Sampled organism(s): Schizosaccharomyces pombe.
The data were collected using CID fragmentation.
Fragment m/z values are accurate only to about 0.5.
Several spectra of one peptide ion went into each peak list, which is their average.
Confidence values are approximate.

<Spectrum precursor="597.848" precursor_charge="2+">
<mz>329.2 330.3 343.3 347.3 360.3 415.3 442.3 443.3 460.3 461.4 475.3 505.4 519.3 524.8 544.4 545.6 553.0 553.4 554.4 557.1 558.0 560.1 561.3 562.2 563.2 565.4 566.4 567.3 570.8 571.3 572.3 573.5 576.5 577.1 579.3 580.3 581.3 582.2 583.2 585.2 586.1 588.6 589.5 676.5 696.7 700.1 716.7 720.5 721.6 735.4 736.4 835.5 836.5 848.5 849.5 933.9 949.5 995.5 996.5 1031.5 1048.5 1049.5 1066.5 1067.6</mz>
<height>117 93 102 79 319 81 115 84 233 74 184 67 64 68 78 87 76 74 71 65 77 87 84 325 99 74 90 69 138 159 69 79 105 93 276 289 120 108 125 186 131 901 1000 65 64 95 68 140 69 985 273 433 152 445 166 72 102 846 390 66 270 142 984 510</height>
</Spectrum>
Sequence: KAFIFLDNVK
Confidence: 99%
Modified residues: none; Explained intensity: 63%; Order not shown by the fragments: F5-L6
Annotation:
ion	m/z
b3-H2O	329.2
y3-NH3	343.3
b3	347.3
y3	360.3
b4-H2O	442.3
b4	460.3
b4 M+1	461.4
y4	475.3
y5-NH3	571.3
y5-NH3 M+1	572.3
prec-H2O 2+	588.6
b6	720.5
b6 M+1	721.6
y6	735.4
y6 M+1	736.4
b7	835.5
b7 M+1	836.5
y7	848.5
y7 M+1	849.5
b8	949.5
y8	995.5
y8 M+1	996.5
b9-NH3	1031.5
b9	1048.5
b9 M+1	1049.5
y9	1066.5
y9 M+1	1067.6